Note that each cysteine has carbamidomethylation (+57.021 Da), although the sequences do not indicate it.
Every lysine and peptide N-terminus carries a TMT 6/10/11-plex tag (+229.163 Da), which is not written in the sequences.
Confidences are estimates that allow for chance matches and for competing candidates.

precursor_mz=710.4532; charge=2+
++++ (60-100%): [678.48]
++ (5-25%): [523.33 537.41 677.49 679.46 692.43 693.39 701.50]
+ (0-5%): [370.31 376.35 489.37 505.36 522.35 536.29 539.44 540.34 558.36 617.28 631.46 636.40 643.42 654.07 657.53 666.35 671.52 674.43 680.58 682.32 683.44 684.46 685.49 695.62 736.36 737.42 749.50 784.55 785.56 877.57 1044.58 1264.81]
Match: GASLLLM(ox)LK, probable
Modified residues: oxidation on M7
Elemental formula: C59[13C]8H120N12[15N]2O16S
Protein: Leucyl-cystinyl aminopeptidase (Lnpep, Q8C129)
Residues: 552-560
Neutral mass: 1418.892 Da
Stretches of unproven order: G1-L4
Ion assignments: 376.35 y1 | 489.37 y2 | 636.40 y3 | 558.36 b4 | 671.52 b5 | 784.55 b6 | 643.42 a5 | 523.33 y7-H2O^2+ or y7-NH3^2+ | 701.50 prec-H2O^2+

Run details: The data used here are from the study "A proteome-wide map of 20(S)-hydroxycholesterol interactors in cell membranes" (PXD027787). The specimen is from Mus musculus. Conditions of this sample: strain: NIH3T3; material: cell lysate; extract: biotinylated 20(S)-hydroxycholesterol probe pulldown; method: TMT6plex labelling, real-time search. The enzyme used for digestion was trypsin. Fragmentation method: CID. Fragment tolerance: 0.5 m/z.